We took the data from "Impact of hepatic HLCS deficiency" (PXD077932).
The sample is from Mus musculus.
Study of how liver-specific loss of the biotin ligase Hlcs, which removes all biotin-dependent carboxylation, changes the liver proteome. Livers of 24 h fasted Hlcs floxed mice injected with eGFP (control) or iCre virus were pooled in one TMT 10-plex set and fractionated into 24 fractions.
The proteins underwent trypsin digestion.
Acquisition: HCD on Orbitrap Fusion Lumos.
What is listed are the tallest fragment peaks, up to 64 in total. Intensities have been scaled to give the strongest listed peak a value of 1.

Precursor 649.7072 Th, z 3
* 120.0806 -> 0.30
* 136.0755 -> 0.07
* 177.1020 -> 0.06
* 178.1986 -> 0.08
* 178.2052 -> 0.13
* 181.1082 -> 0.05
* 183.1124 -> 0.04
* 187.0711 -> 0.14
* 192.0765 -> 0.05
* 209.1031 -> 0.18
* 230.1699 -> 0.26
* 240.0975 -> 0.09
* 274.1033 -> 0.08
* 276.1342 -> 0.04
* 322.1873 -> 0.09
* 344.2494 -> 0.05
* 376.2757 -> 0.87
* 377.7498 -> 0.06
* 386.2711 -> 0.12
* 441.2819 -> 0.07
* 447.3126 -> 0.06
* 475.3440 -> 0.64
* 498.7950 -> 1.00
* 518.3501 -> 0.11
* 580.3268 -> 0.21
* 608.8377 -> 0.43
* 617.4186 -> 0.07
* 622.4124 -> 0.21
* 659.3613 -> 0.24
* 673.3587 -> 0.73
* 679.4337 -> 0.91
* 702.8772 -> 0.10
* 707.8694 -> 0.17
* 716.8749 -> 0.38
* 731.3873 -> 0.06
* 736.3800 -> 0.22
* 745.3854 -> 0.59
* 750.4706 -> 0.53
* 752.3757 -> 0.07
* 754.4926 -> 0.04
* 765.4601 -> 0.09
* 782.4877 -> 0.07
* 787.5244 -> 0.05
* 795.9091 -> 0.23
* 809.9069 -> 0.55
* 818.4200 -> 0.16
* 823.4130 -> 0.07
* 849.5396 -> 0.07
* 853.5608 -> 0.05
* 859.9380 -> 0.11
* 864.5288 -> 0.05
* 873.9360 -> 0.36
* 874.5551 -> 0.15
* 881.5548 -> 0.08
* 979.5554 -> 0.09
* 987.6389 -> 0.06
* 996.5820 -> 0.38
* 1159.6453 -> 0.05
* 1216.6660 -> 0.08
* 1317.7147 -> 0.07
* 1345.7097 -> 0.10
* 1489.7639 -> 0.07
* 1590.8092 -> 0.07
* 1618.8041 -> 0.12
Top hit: AHLLADMAHISGLVAAK(tmt) 0.90
Matched intensity: 16%
Bond coverage: 11 of 16
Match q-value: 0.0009
From protein: Serine hydroxymethyltransferase, mitochondrial (Shmt2, Q9CZN7)
Location: 246-262
Organism: Mus musculus
Precursor neutral mass: 1946.100 Da
Residues the ladder does not order: A1-H2, L4-M7, G12-L13
Fragment assignments: 181.1082 (a2), 209.1031 (b2), 230.1699 (cleaved tag), 322.1873 (b3), 376.2757 (y1), 447.3126 (y2), 518.3501 (y3), 617.4186 (y4), 752.3757 (b7), 787.5244 (y6), 823.4130 (b8), 874.5551 (y7), 987.6389 (y8)